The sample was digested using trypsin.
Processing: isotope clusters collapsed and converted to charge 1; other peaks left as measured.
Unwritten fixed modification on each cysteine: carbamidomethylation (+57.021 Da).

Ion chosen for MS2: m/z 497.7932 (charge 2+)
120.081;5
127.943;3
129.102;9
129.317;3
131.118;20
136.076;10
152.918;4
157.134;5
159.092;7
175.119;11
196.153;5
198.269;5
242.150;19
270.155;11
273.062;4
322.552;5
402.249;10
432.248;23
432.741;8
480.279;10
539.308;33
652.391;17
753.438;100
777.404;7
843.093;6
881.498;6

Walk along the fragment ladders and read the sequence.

Neutral precursor mass: 993.572 Da, from m/z 497.7932 at charge 2+.

In the y series, reading runs from the C-terminus and begins at water plus a proton (19.018):
y1 175.119: +156.101 = R
y3 402.249: +227.130 = a gap that fits A + R, or L/I + N, or Q + V (order open)
y4 539.308: +137.059 = H
y5 652.391: +113.083 = L/I
y6 753.438: +101.047 = T
y7 881.498: +128.060 = Q
How far from the last y ion to MH+? 113.08 = L/I

Result: LQTLH<gap 227.130>R, incomplete where a mass is shown. Read L as L or I.

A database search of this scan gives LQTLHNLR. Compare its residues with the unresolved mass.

NL weighs 227.127, for the gap of 227.130.
Peptide mass: 993.572 Da (calculated).

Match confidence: very strong
Fragment annotation: 175.119 is y1 +R, 402.249 is y3 +NL, 539.308 is y4 +H, 270.155 is y4(2+), 652.391 is y5 +L, 753.438 is y6 +T, 881.498 is y7 +Q, 242.150 is b2 +LQ, 432.248 is y7-18(2+), 432.741 is y7-17(2+)